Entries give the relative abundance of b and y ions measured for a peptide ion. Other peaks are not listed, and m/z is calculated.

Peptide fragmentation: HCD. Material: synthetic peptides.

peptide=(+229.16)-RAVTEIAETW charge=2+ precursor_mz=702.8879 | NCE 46
205.097 | 45 (y1)
306.145 | 18 (y2)
386.271 | 19 (b1)
393.737 | 98 (b5^2)
450.279 | 19 (b6^2)
457.308 | 5 (b2)
485.798 | 15 (b7^2)
556.377 | 6 (b3)
657.424 | 11 (b4)
786.467 | 100 (b5)
899.551 | 21 (b6)
970.588 | 11 (b7)
1099.631 | 4 (b8)

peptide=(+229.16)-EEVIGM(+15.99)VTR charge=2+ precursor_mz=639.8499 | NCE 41
175.119 | 61 (y1)
276.167 | 12 (y2)
359.213 | 32 (b1)
375.235 | 12 (y3)
488.255 | 66 (b2)
587.324 | 100 (b3)
700.408 | 29 (b4)
757.429 | 59 (b5)
904.465 | 4 (b6)

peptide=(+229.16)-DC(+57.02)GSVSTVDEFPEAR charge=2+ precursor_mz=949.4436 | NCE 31
175.119 | 17 (y1)
246.156 | 42 (y2)
345.197 | 24 (b1)
472.251 | 19 (y4)
505.228 | 9 (b2)
562.249 | 3 (b3)
619.320 | 43 (y5)
649.281 | 14 (b4)
748.362 | 94 (y6)
835.382 | 10 (b6)
863.389 | 12 (y7)
936.429 | 9 (b7)
962.458 | 4 (y8)
1035.498 | 15 (b8)
1063.505 | 8 (y9)
1150.537 | 100 (y10)
1249.606 | 5 (y11)
1279.567 | 36 (b10)
1393.659 | 12 (y13)
1426.636 | 29 (b11)
1553.690 | 25 (y14)
1652.731 | 20 (b13)
1723.768 | 9 (b14)

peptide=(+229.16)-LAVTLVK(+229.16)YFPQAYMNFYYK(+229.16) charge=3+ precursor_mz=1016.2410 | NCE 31
343.254 | 21 (b1)
376.276 | 12 (y1)
414.291 | 12 (b2)
513.360 | 12 (b3)
539.339 | 16 (y2)
592.413 | 25 (b7^2)
614.407 | 9 (b4)
673.944 | 40 (b8^2)
702.402 | 16 (y3)
727.492 | 8 (b5)
747.478 | 100 (b9^2)
777.387 | 12 (y10^2)
796.005 | 3 (b10^2)
826.560 | 10 (b6)
849.471 | 9 (y4)
850.921 | 3 (y11^2)
860.034 | 23 (b11^2)
895.553 | 25 (b12^2)
963.514 | 19 (y5)
977.084 | 23 (b13^2)
1042.605 | 12 (b14^2)
1094.554 | 16 (y6)
1099.626 | 14 (b15^2)
1111.081 | 10 (y13^2)
1160.616 | 8 (y14^2)
1173.160 | 13 (b16^2)
1183.818 | 5 (b7)
1217.158 | 5 (y15^2)
1254.692 | 6 (b17^2)
1257.618 | 13 (y7)
1267.682 | 13 (y16^2)
1317.216 | 7 (y17^2)
1328.655 | 10 (y8)
1336.224 | 4 (b18^2)
1346.881 | 6 (b8)
1352.734 | 25 (y18^2)
1456.713 | 3 (y9)
1493.950 | 9 (b9)
1553.766 | 38 (y10)
1700.834 | 6 (y11)
1863.898 | 3 (y12)

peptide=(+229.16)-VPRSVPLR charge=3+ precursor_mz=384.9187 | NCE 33
175.119 | 20 (y1)
193.132 | 5 (y3^2)
288.203 | 2 (y2)
291.700 | 7 (b3^2)
329.239 | 14 (b1)
335.216 | 4 (b4^2)
384.750 | 22 (b5^2)
385.256 | 100 (y3)
412.759 | 8 (y7^2)
433.276 | 6 (b6^2)
484.324 | 3 (y4)
489.819 | 9 (b7^2)
571.356 | 9 (y5)

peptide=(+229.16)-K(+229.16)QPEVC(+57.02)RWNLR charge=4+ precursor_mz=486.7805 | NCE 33
175.119 | 69 (y1)
288.203 | 17 (y2)
294.218 | 26 (b1^2)
358.247 | 70 (b2^2)
372.717 | 6 (y5^2)
402.246 | 19 (y3)
452.732 | 4 (y6^2)
452.932 | 24 (b7^3)
471.295 | 100 (b4^2)
502.266 | 44 (y7^2)
514.959 | 6 (b8^3)
520.829 | 41 (b5^2)
552.973 | 44 (b9^3)
588.325 | 41 (y4)
590.668 | 31 (b10^3)
600.844 | 13 (b6^2)
615.314 | 35 (y9^2)
679.343 | 17 (y10^2)
828.956 | 4 (b9^2)

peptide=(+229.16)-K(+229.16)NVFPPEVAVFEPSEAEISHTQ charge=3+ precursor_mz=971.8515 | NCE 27
147.076 | 2 (y1)
248.124 | 2 (y2)
351.239 | 1 (b2^2)
385.183 | 9 (y3)
400.773 | 9 (b3^2)
472.215 | 15 (y4)
474.308 | 41 (b4^2)
522.834 | 14 (b5^2)
549.757 | 17 (y10^2)
585.299 | 7 (y5)
587.428 | 2 (b1)
614.278 | 2 (y11^2)
635.882 | 26 (b7^2)
685.416 | 44 (b8^2)
687.812 | 1 (y12^2)
714.342 | 5 (y6)
720.934 | 96 (b9^2)
770.469 | 100 (b10^2)
785.379 | 6 (y7)
800.539 | 7 (b3)
844.003 | 38 (b11^2)
908.524 | 82 (b12^2)
947.608 | 41 (b4)
983.973 | 25 (y18^2)
1000.567 | 1 (b14^2)
1001.453 | 3 (y9)
1057.507 | 1 (y19^2)
1065.088 | 3 (b15^2)
1098.506 | 51 (y10)
1165.128 | 4 (b17^2)
1221.670 | 4 (b18^2)
1227.549 | 12 (y11)
1265.186 | 3 (b19^2)
1270.756 | 1 (b7)
1369.824 | 3 (b8)
1374.617 | 19 (y12)
1440.861 | 2 (b9)
1473.686 | 5 (y13)
1539.930 | 1 (b10)
1544.723 | 3 (y14)

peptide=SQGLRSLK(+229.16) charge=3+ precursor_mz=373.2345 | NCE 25
216.098 | 8 (b2)
366.750 | 2 (y4^2)
376.276 | 8 (y1)
423.292 | 3 (y5^2)
451.803 | 100 (y6^2)
489.360 | 1 (y2)
515.832 | 7 (y7^2)
576.392 | 3 (y3)

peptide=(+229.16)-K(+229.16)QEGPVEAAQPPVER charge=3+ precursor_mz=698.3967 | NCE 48
175.119 | 100 (y1)
250.645 | 3 (y4^2)
294.218 | 20 (b1^2)
299.171 | 4 (y5^2)
304.162 | 14 (y2)
358.247 | 27 (b2^2)
403.230 | 7 (y3)
422.768 | 65 (b3^2)
451.279 | 84 (b4^2)
499.805 | 39 (b5^2)
500.283 | 38 (y4)
549.340 | 43 (b6^2)
587.428 | 19 (b1)
597.336 | 66 (y5)
613.861 | 64 (b7^2)
649.379 | 23 (b8^2)
684.898 | 6 (b9^2)
715.487 | 8 (b2)
725.394 | 6 (y6)
748.927 | 1 (b10^2)
796.431 | 9 (y7)
844.529 | 10 (b3)
867.468 | 16 (y8)
901.551 | 10 (b4)
996.511 | 8 (y9)
1095.579 | 3 (y10)
1192.632 | 5 (y11)
1226.714 | 3 (b7)
1249.654 | 8 (y12)
1297.752 | 1 (b8)
1378.696 | 1 (y13)